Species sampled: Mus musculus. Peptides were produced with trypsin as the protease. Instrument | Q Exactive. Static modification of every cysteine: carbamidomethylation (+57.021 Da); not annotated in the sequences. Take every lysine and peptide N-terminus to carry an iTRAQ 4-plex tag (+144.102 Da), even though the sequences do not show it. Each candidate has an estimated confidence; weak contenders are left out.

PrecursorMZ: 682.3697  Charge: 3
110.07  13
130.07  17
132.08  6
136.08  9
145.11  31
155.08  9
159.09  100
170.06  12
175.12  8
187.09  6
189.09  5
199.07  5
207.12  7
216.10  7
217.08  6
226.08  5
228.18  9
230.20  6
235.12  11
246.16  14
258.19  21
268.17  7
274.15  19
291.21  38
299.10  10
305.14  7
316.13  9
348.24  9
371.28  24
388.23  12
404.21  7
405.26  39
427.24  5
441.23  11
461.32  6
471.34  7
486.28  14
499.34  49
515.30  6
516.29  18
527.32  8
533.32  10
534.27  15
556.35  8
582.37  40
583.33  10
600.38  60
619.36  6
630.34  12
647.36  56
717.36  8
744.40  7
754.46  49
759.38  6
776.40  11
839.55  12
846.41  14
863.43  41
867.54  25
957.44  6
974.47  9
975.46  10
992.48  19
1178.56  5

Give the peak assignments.
291.21: y1
405.26: y2
533.32: y3
647.36: y4
776.40: y5
863.43: y6
992.48: y7
1178.56: y8
258.19: b1
371.28: b2
499.34: b3
600.38: b4
754.46: b6
867.54: b7
388.23: y2-NH3
515.30: y3-H2O
516.29: y3-NH3
630.34: y4-NH3
759.38: y5-NH3
846.41: y6-NH3
974.47: y7-H2O
975.46: y7-NH3
582.37: b4-H2O
230.20: a1
471.34: a3
839.55: a7
155.08: int. PG
189.09: int. ES-CO
199.07: int. ES-H2O
217.08: int. ES
268.17: int. PGL
316.13: int. WE
159.09: imm. W
145.11: intact tag

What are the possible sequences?
IIQTPGLWESENQNK
ID confidence: 0.99
Lower-ranked matches: none

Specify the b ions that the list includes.
b1, b2, b3, b4, b6 and b7.

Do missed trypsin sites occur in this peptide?
Missed sites: 0.

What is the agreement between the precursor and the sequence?
Referenced to the computed m/z of 682.3684, the error is +1.9 ppm.

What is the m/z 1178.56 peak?
m/z 1178.56 is assigned as y8, that is, the last 8 residues (WESENQNK), charge 1+.